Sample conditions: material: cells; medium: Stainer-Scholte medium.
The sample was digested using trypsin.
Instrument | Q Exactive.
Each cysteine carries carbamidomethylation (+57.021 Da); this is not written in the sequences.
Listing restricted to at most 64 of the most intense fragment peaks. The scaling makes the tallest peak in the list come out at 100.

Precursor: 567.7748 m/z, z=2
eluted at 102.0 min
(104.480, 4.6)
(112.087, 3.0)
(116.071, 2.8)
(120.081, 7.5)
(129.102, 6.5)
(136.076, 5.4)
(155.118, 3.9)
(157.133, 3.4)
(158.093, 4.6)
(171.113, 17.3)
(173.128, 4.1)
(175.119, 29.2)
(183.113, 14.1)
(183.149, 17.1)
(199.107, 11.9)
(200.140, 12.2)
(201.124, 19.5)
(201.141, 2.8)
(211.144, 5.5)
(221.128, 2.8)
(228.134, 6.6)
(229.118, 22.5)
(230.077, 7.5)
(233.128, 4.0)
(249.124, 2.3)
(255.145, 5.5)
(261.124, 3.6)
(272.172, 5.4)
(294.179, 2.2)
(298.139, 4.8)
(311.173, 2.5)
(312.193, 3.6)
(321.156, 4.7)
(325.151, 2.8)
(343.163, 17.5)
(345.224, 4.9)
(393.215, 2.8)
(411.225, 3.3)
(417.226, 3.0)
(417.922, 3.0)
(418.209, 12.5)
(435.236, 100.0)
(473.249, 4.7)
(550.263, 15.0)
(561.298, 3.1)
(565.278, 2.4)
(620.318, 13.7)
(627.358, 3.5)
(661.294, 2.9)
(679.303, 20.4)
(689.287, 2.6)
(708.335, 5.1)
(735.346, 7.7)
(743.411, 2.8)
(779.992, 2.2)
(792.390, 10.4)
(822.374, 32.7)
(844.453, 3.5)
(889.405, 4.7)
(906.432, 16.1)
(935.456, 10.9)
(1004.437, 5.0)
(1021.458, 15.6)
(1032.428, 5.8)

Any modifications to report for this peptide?
The answer is no.

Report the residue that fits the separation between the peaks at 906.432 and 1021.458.
Taking the difference yields 115.026, in agreement with aspartate (D), residue mass 115.027.

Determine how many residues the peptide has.
9 residues long.

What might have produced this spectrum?
#1 LDNLEDPYR, probability 99%

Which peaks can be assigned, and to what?
112.087 → R-NH3 immonium
136.076 → Y immonium
158.093 → y(1)-NH3
175.119 → y(1)
200.140 → int NL-CO
201.124 → a(2)
228.134 → int NL
229.118 → b(2)
230.077 → int DN
233.128 → int PY-CO
261.124 → int PY
321.156 → y(2)-NH3
325.151 → b(3)-H2O
343.163 → b(3)
417.226 → y(3)-H2O
418.209 → y(3)-NH3
435.236 → y(3)
550.263 → y(4)
661.294 → y(5)-H2O
679.303 → y(5)
792.390 → y(6)
889.405 → y(7)-NH3
906.432 → y(7)
1004.437 → y(8)-NH3
1021.458 → y(8)
Apparently also in the isolation window: TPLSDFSNPR (2+), giving b(2) 199.107, y(2) 272.172, b(3) 312.193, y(4) 473.249, y(5) 620.318, y(6) 735.346, y(7) 822.374, y(8) 935.456